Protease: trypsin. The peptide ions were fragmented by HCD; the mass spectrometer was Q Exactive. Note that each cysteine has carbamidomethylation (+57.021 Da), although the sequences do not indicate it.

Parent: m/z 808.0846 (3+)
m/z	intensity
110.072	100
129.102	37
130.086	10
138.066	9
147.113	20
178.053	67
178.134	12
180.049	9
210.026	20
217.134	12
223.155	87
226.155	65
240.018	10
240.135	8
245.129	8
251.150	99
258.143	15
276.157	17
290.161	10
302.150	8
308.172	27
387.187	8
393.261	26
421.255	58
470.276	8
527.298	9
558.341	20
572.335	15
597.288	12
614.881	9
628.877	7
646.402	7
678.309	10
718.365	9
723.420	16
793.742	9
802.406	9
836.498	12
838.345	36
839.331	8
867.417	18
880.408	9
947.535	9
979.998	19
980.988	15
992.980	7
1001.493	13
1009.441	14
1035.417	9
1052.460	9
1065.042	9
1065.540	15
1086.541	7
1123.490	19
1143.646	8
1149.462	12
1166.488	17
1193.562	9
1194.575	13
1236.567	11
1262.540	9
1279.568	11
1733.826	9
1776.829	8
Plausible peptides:
1) HLGIPKPFGPVINGR[Deamidated]CCLEEK: 90%
Modifications: citrullination on R15 | Chemical formula: C107H172N30O30S2 | Intensity explained: 71% | Cleavages seen: 12 of 20 | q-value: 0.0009 | Source protein: Protein-arginine deiminase type-4 (PADI4, Q9UM07) | Location: 595-615 | Measured neutral mass: 2421.232 Da
Peak labels: {"110.07": "Imm-H", "251.15": "b2", "223.16": "a2", "226.16": "internal PK", "421.26": "b4", "129.10": "y1-18", "838.35": "y6", "308.17": "b3", "393.26": "a4", "147.11": "y1", "1166.49": "y9", "276.16": "y2", "572.34": "b11^2+", "258.14": "y2-18", "1065.54": "b19-17^2+", "1001.49": "y17^2+", "217.13": "internal PF-28", "1149.46": "y9-17", "1279.57": "y10", "678.31": "y5", "290.16": "b3-18", "130.09": "y1-17", "1052.46": "y8", "802.41": "p-17^3+", "1262.54": "y10-17", "880.41": "y15-17^2+", "947.54": "b9", "1065.04": "b19-18^2+", "1035.42": "y8-17", "527.30": "internal PKPFG", "1776.83": "y15", "1143.65": "b11", "470.28": "internal PKPF", "387.19": "y3-18", "245.13": "internal PF", "302.15": "internal PFG", "646.40": "b6", "992.98": "y17-17^2+", "1086.54": "y19^2+", "628.88": "b12^2+"}